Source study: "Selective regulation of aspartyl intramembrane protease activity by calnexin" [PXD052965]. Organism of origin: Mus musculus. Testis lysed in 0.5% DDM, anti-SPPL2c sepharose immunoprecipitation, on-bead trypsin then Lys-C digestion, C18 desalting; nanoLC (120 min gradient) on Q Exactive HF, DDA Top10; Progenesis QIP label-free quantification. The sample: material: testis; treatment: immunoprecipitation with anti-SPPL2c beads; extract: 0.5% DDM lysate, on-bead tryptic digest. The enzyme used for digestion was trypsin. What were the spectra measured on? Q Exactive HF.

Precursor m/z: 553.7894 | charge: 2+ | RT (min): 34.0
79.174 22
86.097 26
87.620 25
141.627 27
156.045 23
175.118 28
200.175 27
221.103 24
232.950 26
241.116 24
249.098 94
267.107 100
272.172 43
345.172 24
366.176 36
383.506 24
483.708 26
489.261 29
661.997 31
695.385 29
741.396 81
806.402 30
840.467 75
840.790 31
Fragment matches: 86.097 (immonium L/I); 175.118 (y1); 249.098 (b2-H2O); 267.107 (b2); 272.172 (y2); 366.176 (b3); 489.261 (y8²⁺); 741.396 (y6); 840.467 (y7)
Ranked matches:
1. EHVQNNLPR	secure, 99%
Calculated mass: 1105.5629 Da; Error: +1.3 ppm; Matched intensity: 57%; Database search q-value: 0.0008; Protein match: Pre-mRNA-processing factor 39 (Prpf39, Q8K2Z2); Protein positions: 247-255; Observed mass: 1105.564 Da; Residues whose order the peaks leave open: Q4-L7